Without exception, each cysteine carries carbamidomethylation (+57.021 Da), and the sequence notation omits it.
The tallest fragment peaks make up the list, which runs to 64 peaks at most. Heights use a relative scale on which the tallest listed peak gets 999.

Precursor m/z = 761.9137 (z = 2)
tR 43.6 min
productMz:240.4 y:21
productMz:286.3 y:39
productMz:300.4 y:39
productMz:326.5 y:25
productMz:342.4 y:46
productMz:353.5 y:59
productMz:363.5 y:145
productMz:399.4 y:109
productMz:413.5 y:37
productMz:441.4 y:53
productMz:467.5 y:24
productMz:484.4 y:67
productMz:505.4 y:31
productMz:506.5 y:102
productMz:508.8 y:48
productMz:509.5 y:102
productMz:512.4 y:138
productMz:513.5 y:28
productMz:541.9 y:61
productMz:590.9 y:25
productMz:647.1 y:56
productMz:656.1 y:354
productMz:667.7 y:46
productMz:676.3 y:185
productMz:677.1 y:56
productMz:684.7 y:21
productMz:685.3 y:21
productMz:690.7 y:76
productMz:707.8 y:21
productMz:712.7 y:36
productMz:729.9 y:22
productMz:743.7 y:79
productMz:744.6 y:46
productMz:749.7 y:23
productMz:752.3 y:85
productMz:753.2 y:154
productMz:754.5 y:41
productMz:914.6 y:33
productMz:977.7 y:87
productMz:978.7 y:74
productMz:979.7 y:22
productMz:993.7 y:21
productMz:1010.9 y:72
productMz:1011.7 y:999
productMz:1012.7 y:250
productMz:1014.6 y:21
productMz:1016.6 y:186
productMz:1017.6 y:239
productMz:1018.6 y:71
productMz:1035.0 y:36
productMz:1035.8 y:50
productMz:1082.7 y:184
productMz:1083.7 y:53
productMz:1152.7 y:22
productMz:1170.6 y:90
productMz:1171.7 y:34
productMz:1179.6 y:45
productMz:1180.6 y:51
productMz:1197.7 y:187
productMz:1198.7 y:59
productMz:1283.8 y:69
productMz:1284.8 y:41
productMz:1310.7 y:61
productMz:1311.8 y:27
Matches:
1) VLLDAPCSGTGVISK[+6.0201] (confidence 99%)
Modified residues: a heavy SILAC label on K15 | Monoisotopic mass: 1521.8168 Da | Intensity explained: 62% | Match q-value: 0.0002 | Species: Homo sapiens | Measured neutral mass: 1521.813 Da
Annotated peaks: 240.4 y2; 326.5 b3; 353.5 y3; 413.5 a4; 441.4 b4; 484.4 a5; 506.5 y10(2+); 509.5 y5; 512.4 b5; 513.5 b5+i; 541.9 y11(2+); 656.1 y13(2+); 753.2 p-18(2+); 754.5 y8; 914.6 y9; 993.7 y10-18; 1011.7 y10; 1012.7 y10+i; 1014.6 b10; 1082.7 y11; 1083.7 y11+i; 1152.7 b12-18; 1170.6 b12; 1171.7 b12+i; 1179.6 y12-18; 1180.6 y12-17; 1197.7 y12; 1198.7 y12+i; 1283.8 b13; 1284.8 b13+i; 1310.7 y13; 1311.8 y13+i

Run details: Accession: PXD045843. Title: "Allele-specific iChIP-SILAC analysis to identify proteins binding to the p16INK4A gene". Source species: Homo sapiens. Recorded for this sample: strain: HCT116; material: cells; treatment: anti-FLAG immunoprecipitation (iChIP of p16INK4A locus). Protease: trypsin. Fragmentation was carried out by CID, with LTQ Orbitrap Velos as the instrument. MS2 resolution: low (0.5 m/z tolerance).